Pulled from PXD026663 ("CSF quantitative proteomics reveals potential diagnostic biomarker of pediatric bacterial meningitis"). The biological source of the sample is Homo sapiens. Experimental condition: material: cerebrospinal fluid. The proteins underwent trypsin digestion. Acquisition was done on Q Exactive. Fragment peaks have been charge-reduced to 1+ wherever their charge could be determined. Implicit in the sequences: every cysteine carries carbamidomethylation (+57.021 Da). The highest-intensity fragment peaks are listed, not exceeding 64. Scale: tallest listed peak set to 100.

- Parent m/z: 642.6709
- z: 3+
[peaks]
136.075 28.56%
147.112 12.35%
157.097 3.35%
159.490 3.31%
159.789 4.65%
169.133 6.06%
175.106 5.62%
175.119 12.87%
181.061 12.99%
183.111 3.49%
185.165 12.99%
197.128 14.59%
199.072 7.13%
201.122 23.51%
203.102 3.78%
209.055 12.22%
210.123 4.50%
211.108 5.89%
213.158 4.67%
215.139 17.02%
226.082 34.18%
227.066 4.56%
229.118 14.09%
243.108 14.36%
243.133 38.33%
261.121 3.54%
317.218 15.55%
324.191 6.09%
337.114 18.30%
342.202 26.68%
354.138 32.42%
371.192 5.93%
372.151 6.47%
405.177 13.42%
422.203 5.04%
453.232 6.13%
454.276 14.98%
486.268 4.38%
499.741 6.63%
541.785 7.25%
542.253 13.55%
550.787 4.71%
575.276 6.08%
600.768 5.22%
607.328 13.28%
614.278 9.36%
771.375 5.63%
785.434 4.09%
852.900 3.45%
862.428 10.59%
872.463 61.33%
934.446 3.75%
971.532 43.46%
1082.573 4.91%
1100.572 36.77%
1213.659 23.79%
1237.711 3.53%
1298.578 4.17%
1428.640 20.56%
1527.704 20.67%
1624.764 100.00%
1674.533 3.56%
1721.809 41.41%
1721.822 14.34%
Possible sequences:
1) ENQLEVLEVSW(diox)LHGLK	strong, 90%
Mods: dioxidation on W11 | Formula: C86H136N22O28 | Theoretical neutral mass: 1924.9894 Da | From protein: Leucine-rich alpha-2-glycoprotein (LRG1, P02750) | Protein positions: 149-164 | Protein's organism: Homo sapiens | Measured neutral mass: 1924.991 Da | Order taken from the database: E1-Q3, L4-E5, W11-L12, G14-L15
Identified fragments:
y7: 872.463
y8: 971.532
y9: 1100.572
b2-18: 226.082
b3-18: 354.138
LEV internal: 342.202
y10: 1213.659
y3: 317.218
y4: 454.276
VSW(diox) internal: 405.177
y10^2: 607.328
y1: 147.112
b5: 614.278
y9-18^2: 541.785
b3: 372.151
LEV-18 internal: 324.191
QLE internal: 371.192
y9^2: 550.787
b2-17: 227.066
y8^2: 486.268
y6: 785.434